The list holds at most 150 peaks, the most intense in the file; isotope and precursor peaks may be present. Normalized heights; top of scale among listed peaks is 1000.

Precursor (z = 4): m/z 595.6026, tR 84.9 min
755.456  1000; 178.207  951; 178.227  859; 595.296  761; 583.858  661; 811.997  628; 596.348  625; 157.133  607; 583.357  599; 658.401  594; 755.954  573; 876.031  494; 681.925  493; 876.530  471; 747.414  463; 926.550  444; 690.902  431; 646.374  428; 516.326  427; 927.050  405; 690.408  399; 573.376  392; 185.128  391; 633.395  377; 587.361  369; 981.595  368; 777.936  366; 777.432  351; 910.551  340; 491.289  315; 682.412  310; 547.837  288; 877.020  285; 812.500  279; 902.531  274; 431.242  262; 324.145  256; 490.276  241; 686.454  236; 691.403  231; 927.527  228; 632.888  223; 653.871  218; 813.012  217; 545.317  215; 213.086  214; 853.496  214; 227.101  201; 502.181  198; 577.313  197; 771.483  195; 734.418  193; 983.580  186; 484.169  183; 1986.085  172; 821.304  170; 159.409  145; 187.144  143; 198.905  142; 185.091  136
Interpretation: ALETLTGALFQRPPLIAAVK[GG]R, confident, 99%
Mods: a diglycine remnant of ubiquitin on K20 | Formula: C108H183N31O29 | Calculated mass: 2378.3798 Da | Mass error: +0.6 ppm | Cleavages seen: 10 of 20 | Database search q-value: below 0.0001 | From protein: H/ACA ribonucleoprotein complex subunit DKC1 (DKC1, O60832) | Protein positions: 172-192 | Organism: Homo sapiens | Observed mass: 2378.381 Da | Order taken from the database: A1-L2, E3-L5, G7-A8, Q11-L15, V19-R21
Ions assigned: 755.456 is y_12++, 811.997 is y_13++, 157.133 is a_2, 658.401 is y_5, 755.954 is y_12++ isotope, 876.031 is y_15++, 681.925 is y_11++, 876.530 is y_15++ isotope, 926.550 is y_16++, 516.326 is y_3, 927.050 is y_16++ isotope, 185.128 is b_2, 587.361 is y_4, 812.500 is y_13++ isotope, 545.317 is LFQR internal, 771.483 is y_6

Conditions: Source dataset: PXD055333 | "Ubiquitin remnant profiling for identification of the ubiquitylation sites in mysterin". This sample is of Homo sapiens origin. The sample: strain: HEK293T; material: cells; genotype: mysterin RZ finger mutant (H4509A) overexpression; extract: K-ε-GG ubiquitin remnant peptide enrichment. The sample was digested using trypsin. The instrument was Orbitrap Fusion Lumos, and the fragmentation method was HCD.